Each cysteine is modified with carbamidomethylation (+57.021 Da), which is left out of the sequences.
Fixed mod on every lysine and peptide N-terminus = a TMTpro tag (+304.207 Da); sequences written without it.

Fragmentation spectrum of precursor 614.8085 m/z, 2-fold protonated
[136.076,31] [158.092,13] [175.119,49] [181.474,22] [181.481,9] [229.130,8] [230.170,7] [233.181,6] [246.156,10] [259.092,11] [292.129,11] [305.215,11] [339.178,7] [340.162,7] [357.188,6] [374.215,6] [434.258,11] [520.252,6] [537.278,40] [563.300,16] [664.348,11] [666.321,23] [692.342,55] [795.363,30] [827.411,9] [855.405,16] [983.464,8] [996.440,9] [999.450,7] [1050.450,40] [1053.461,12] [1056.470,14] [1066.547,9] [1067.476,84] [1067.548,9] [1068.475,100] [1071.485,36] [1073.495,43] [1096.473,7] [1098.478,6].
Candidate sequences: {"EEEYQAR": "confident"}
Modified residues: only the fixed ones | Calculated mass: 1227.6056 Da | Matched intensity: 47% | Bond coverage: 6 of 6 | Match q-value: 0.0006 | Protein match: Regulating synaptic membrane exocytosis protein 2 (Rims2, Q9EQZ7) | Order taken from the database: none
What each peak is: 692.34 [b3], 175.12 [y1], 537.28 [y4], 136.08 [imm Y], 795.36 [y6], 666.32 [y5], 563.30 [b2], 855.41 [b4], 158.09 [y1-NH3], 292.13 [int YQ], 305.22 [cleaved tag], 259.09 [int EE], 664.35 [a3], 434.26 [b1], 246.16 [y2], 827.41 [a4], 983.46 [b5], 229.13 [y2-NH3], 357.19 [y3-NH3], 520.25 [y4-NH3], 374.22 [y3]

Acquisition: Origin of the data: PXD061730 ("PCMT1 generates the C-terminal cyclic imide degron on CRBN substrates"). The study covers Homo sapiens and Mus musculus. Urea lysis, reduction and alkylation, methanol-chloroform precipitation, Lys-C/trypsin digestion, TMTpro 16-plex labelling, high-pH reverse-phase fractionation into 20 pooled fractions, LC-MS/MS on an Orbitrap Eclipse. Recorded for this sample: run type: fraction series; material: hippocampus; tmt channels: wild type and Crbn knockout mice (4 each); fraction: 14. The sample was digested using trypsin. Measured on Orbitrap Eclipse (HCD).